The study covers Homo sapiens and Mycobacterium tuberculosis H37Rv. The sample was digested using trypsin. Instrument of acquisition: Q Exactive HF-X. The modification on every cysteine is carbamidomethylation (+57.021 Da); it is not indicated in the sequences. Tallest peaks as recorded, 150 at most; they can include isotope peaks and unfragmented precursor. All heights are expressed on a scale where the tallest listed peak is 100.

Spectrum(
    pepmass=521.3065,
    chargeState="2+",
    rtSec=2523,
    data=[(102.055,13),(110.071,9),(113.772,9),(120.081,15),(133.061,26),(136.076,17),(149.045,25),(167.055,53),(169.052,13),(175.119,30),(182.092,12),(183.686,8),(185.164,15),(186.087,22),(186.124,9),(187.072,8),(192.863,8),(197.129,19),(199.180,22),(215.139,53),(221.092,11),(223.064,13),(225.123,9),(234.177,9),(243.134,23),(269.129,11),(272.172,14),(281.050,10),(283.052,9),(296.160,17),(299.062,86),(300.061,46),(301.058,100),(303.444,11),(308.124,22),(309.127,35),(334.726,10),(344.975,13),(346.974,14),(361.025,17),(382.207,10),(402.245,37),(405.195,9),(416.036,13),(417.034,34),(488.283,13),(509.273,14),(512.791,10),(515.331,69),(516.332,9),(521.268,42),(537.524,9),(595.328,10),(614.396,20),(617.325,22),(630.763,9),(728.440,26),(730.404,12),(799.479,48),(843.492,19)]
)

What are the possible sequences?
ELANVLGVAR, confident, 99%

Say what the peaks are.
175.119: y1 +R, 402.245: y4 +GVA, 515.331: y5 +L, 614.396: y6 +V, 728.440: y7 +N, 799.479: y8 +A, 243.134: b2 +EL, 225.123: b2-H2O, 296.160: b3-H2O, 509.273: b5-H2O, 102.055: a1, 215.139: a2, 512.791: prec-NH3++, 516.332: y5 M+1

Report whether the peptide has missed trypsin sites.
No, none.

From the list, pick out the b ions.
b2.

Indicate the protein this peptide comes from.
Uncharacterized protein MT2285 (MT2285, P9WLH8, Mycobacterium tuberculosis), residues 296 to 305.